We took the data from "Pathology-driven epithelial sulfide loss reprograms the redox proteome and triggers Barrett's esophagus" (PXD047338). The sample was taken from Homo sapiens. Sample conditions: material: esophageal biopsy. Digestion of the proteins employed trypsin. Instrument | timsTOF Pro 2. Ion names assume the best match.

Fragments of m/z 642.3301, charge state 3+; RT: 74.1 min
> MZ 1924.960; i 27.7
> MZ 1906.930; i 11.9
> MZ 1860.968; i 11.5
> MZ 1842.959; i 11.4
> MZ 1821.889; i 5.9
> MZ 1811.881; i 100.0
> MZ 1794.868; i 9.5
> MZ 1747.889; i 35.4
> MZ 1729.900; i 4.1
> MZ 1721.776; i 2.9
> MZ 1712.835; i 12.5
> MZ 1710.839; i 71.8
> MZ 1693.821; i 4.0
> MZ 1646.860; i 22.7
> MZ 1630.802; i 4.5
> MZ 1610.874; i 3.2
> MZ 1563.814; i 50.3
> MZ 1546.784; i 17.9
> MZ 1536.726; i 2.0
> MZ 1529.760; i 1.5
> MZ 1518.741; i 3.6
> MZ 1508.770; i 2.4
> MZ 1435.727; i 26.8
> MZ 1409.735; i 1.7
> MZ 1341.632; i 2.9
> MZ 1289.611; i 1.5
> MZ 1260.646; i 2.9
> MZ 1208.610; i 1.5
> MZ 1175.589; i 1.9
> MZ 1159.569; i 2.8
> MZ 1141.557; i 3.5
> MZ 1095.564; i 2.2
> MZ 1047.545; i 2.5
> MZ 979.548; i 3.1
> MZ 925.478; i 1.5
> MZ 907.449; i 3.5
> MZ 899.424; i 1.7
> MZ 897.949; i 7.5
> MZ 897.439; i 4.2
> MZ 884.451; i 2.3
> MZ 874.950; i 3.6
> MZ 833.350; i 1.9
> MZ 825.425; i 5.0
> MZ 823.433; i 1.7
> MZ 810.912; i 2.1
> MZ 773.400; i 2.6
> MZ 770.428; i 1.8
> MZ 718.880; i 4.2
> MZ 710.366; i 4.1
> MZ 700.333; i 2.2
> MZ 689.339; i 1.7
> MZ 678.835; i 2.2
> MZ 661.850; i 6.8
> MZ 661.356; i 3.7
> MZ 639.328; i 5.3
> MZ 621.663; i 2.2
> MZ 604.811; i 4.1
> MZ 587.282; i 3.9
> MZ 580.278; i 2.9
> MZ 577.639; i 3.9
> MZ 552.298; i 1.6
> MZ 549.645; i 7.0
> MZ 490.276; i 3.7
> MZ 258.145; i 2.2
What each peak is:
552.298  y4
639.328  y5 +S
710.366  y6 +A
823.433  y7 +L
979.548  y8 +R
490.276  y8^2
1208.610  y10 +ND
604.811  y10^2
661.356  y11^2 +L
1435.727  y12 +N
1563.814  y13 +Q
1710.839  y14 +M(+15.99)
1811.881  y15 +T
1536.726  b13
825.425  b14^2 +L
258.145  y2-18
1546.784  y13-17
773.400  y13-18^2
1693.821  y14-17
1747.889  y15-64
1794.868  y15-17
897.439  y15-18^2
897.949  y15-17^2
700.333  b6-17
678.835  b12-17^2
1518.741  b13-18
1924.960  p
Potential peptides: {"ITM(+15.99)QNLNDRLASYLEK": "confident"}
Modifications: oxidation on M3; Molecular formula: C82H137N23O28S; Intensity explained: 71%; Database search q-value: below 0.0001; From protein: Keratin, type I cytoskeletal 13 (KRT13, P13646); Stretches of unproven order: N7-D8, E15-K16